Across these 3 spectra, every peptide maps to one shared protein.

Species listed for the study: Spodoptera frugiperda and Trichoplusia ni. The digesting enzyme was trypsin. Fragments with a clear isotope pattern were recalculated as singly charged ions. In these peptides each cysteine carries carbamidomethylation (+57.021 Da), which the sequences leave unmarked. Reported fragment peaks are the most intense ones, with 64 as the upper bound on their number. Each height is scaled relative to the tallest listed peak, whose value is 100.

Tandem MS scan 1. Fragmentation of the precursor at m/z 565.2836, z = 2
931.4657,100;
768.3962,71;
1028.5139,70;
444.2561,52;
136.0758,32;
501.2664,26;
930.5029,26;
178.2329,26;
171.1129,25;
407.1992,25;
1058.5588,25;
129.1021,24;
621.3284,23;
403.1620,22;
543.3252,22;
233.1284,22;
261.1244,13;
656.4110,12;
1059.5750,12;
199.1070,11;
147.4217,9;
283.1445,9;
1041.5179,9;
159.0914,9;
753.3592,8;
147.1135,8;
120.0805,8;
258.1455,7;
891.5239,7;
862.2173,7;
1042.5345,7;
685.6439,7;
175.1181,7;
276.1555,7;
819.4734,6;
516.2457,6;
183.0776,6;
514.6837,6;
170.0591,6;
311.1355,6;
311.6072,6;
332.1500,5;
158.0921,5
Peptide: TPYFTLMEK [almost certain]
Labelled peaks:
* 931.4657 = y7
* 768.3962 = y6
* 1028.5139 = y8
* 136.0758 = immonium Y
* 171.1129 = a2
* 407.1992 = y3
* 129.1021 = y1-H2O
* 621.3284 = y5
* 233.1284 = int PY-CO
* 261.1244 = int PY
* 199.1070 = b2
* 147.1135 = y1
* 120.0805 = immonium F
* 258.1455 = y2-H2O
* 276.1555 = y2

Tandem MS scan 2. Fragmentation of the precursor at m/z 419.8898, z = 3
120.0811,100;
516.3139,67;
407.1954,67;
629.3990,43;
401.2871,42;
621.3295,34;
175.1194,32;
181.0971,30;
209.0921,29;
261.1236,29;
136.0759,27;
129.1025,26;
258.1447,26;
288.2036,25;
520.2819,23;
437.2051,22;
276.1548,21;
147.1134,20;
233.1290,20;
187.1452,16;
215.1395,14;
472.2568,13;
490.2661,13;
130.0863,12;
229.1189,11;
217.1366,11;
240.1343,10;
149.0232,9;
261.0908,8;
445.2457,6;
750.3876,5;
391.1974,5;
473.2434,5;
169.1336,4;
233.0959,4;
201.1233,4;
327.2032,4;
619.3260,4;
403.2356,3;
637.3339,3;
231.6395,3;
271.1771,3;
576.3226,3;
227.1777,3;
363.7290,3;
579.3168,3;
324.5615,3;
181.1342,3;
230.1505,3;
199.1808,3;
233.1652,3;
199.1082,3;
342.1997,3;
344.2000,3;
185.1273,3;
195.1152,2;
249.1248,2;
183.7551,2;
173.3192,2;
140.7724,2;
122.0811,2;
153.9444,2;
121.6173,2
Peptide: KTPYFTLMEK [almost certain]
Labelled peaks:
* 120.0811 = immonium F
* 407.1954 = y3
* 621.3295 = y5
* 181.0971 = int TP-H2O
* 261.1236 = int PY
* 136.0759 = immonium Y
* 129.1025 = y1-H2O
* 258.1447 = y2-H2O
* 520.2819 = y4
* 276.1548 = y2
* 147.1134 = y1
* 233.1290 = int PY-CO
* 187.1452 = int TL-CO
* 215.1395 = int TL
* 472.2568 = b4-H2O
* 490.2661 = b4
* 130.0863 = y1-NH3
* 261.0908 = int ME
* 750.3876 = y6-H2O
* 473.2434 = b4-NH3
* 233.0959 = int ME-CO
* 327.2032 = b3
* 619.3260 = b5-H2O
* 637.3339 = b5
* 230.1505 = b2
* 199.1082 = int TP
* 249.1248 = int FT

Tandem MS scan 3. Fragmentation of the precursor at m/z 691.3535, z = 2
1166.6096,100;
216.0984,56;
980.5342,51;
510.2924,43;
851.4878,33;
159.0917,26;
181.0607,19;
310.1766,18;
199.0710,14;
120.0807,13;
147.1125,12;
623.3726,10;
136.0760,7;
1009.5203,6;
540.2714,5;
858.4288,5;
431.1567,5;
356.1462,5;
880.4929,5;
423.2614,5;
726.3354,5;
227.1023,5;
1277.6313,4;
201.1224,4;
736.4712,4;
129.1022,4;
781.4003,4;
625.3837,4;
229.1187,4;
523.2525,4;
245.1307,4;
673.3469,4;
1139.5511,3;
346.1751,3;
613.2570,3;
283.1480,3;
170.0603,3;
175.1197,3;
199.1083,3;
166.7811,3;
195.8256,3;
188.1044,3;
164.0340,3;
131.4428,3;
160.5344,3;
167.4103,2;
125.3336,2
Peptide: SQWEDLLSLYK [almost certain]
Labelled peaks:
* 1166.6096 = y9
* 216.0984 = b2
* 980.5342 = y8
* 510.2924 = y4
* 851.4878 = y7
* 159.0917 = immonium W
* 310.1766 = y2
* 199.0710 = b2-NH3
* 147.1125 = y1
* 623.3726 = y5
* 136.0760 = immonium Y
* 431.1567 = int WED
* 423.2614 = y3
* 1277.6313 = y10-NH3
* 201.1224 = int LS
* 129.1022 = y1-H2O
* 229.1187 = int DL
* 188.1044 = a2

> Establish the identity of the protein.
Uncharacterized protein LOC113498285 (LOC113498285, A0A7E5W162, Trichoplusia ni).

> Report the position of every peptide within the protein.
SQWEDLLSLYK (461-471), KTPYFTLMEK (913-922), TPYFTLMEK (914-922).

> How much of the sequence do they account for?
21 of 1143 amino acid residues (2%).